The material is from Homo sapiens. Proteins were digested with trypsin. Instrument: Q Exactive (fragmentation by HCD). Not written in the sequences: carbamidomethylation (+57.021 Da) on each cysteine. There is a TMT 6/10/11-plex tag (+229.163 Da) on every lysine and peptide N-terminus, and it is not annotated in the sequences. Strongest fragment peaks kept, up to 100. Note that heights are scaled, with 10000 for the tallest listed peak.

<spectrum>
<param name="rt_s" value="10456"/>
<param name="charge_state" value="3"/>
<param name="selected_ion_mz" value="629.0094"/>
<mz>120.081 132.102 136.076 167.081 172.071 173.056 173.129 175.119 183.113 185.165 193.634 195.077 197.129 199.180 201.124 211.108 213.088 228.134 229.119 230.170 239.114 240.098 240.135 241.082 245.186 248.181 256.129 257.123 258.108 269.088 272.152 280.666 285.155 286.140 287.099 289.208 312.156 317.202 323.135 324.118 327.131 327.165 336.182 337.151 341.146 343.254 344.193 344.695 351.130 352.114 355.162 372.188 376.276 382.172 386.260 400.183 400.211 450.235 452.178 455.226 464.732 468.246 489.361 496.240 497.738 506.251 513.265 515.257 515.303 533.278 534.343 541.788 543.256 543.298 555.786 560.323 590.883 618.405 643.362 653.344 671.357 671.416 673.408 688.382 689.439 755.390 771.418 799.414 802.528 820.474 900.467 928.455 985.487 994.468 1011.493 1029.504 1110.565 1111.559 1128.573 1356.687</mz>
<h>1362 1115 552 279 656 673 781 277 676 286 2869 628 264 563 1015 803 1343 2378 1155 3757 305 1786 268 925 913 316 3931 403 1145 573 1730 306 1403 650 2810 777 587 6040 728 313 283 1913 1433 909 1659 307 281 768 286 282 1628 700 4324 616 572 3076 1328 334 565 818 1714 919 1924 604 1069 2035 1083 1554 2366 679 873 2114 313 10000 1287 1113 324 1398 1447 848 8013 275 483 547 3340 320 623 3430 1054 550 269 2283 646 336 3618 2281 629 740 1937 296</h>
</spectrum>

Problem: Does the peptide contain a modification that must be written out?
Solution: None to report.

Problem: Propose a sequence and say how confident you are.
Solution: SPEQQETVLDGNLII (very strong)

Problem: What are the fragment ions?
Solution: 132.10 = y1; 230.17 = whole tag; 245.19 = y2; 285.16 = int GNL; 286.14 = int LDG; 287.10 = int DGN; 289.21 = a1; 317.20 = b1; 337.15 = int PEQ-H2O; 355.16 = int PEQ; 386.26 = a2; 400.18 = int LDGN; 515.30 = a3; 543.30 = b3; 643.36 = a4; 653.34 = b4-H2O; 671.36 = b4; 771.42 = a5; 799.41 = b5; 900.47 = a6; 928.46 = b6; 1011.49 = b7-H2O; 1029.50 = b7; 1110.57 = b8-H2O; 1111.56 = b8-H2O isotope; 1128.57 = b8; 1356.69 = b10

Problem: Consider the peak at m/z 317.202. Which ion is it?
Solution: mz=317.202; ion=b1; description=the first residue (S), charge 1+

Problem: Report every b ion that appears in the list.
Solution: b1, b3, b4, b5, b6, b7, b8 and b10.

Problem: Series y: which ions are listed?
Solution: y1 and y2.

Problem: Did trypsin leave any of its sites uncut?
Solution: Missed sites: 0.